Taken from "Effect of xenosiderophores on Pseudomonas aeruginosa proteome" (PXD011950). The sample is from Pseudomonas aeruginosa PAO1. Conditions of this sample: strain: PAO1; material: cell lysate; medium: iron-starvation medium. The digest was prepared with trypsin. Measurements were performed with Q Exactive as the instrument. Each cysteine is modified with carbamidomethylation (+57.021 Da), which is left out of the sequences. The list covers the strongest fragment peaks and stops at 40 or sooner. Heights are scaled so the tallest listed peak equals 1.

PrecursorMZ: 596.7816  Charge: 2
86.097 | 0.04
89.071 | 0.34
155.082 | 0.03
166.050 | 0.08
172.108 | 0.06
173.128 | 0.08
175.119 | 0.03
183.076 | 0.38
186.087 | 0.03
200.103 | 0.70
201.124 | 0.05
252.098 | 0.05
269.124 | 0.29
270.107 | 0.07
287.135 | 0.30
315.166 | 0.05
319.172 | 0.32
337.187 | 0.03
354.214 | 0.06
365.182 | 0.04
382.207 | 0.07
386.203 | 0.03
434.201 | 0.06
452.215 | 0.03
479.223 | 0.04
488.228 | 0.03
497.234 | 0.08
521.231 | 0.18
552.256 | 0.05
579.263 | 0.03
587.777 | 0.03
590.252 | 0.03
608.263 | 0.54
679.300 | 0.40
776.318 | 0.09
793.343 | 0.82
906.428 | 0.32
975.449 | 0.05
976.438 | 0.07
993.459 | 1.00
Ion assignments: y(1) +R = 175.119; y(3) +SG = 319.172; y(4) +D = 434.201; y(5) +S = 521.231; y(6) +S = 608.263; y(7) +A = 679.300; y(8) +N = 793.343; y(9) +L = 906.428; y(10) +S = 993.459; y(10) 2+ = 497.234; b(2) +AQ = 200.103; b(3) +S = 287.135; y(6)-H2O = 590.252; y(8)-NH3 = 776.318; y(10)-H2O = 975.449; y(10)-NH3 = 976.438; y(10)-H2O 2+ = 488.228; y(11)-H2O 2+ = 552.256; b(2)-NH3 = 183.076; b(3)-H2O = 269.124; b(3)-NH3 = 270.107; b(4)-H2O = 382.207; a(2) = 172.108; precursor-H2O 2+ = 587.777; int. SL-CO = 173.128; int. NA = 186.087; int. SL = 201.124; int. SLN = 315.166; int. SLNA = 386.203; imm(L/I) = 86.097
Peptide candidates:
#1 AQSLNASSDSGR (confidence 99%)
Mods: none
Chemical formula: C45H77N17O21
Theoretical neutral mass: 1191.5480 Da
Cleavages seen: 9 of 11
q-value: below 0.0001
Protein: PvdL (pvdL, Q9I157)
Location: 3618-3629
Precursor neutral mass: 1191.549 Da